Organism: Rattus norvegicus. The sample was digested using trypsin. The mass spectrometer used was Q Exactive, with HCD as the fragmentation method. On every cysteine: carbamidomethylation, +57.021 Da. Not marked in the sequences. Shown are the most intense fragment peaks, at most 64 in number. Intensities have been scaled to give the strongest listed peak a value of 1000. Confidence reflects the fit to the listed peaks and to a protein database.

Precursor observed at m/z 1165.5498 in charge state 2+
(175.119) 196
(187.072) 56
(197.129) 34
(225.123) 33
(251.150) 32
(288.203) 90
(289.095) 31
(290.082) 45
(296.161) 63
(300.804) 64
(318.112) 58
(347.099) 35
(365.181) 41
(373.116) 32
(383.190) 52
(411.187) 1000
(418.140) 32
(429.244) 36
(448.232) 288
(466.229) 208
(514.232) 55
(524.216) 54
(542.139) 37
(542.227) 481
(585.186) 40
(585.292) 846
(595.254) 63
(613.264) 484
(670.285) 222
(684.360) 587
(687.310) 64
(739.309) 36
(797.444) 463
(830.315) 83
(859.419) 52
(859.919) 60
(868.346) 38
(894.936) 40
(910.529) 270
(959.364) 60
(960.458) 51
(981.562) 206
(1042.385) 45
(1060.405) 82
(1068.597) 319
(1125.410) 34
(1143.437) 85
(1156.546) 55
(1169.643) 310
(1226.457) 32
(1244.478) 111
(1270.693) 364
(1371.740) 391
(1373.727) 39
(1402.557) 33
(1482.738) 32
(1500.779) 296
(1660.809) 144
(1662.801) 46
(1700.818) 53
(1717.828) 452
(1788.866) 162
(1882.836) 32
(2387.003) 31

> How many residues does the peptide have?
21 amino acid residues.

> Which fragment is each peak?
* 175.119 = y1
* 187.072 = int(AD)
* 197.129 = a2
* 225.123 = b2
* 288.203 = y2
* 289.095 = int(AGC)
* 290.082 = int(CE)
* 296.161 = b3
* 318.112 = int(ADM)
* 347.099 = int(GCE)
* 383.190 = a4
* 411.187 = b4
* 418.140 = int(AGCE)
* 448.232 = y3
* 514.232 = a5
* 524.216 = b5-H2O
* 542.227 = b5
* 585.292 = y4
* 595.254 = b6-H2O
* 613.264 = b6
* 670.285 = b7
* 684.360 = y5
* 797.444 = y6
* 830.315 = b8
* 859.419 = y15++
* 859.919 = y15++ iso1
* 894.936 = y16++
* 910.529 = y7
* 959.364 = b9
* 960.458 = y17++
* 981.562 = y8
* 1060.405 = b10
* 1068.597 = y9
* 1143.437 = b11-H2O
* 1156.546 = precursor-H2O++
* 1169.643 = y10
* 1244.478 = b12-H2O
* 1270.693 = y11
* 1371.740 = y12
* 1402.557 = b14-H2O
* 1500.779 = y13
* 1660.809 = y14
* 1700.818 = y15-NH3
* 1717.828 = y15
* 1788.866 = y16

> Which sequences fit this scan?
- [-17.0265]-QIADMAGCETTTSAIIVHCLR - 0.99

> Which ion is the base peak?
The signal at m/z 411.187 is annotated b4: the first 4 residues (QIAD), charge 1+.

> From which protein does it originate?
Liver carboxylesterase 1F (Ces1f, Q64573), residues 266 to 286.

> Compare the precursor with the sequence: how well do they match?
We calculate m/z 1165.5505, so the error is -0.6 ppm.

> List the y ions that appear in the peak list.
y1, y2, y3, y4, y5, y6, y7, y8, y9, y10, y11, y12, y13, y14, y15, y16 and y17.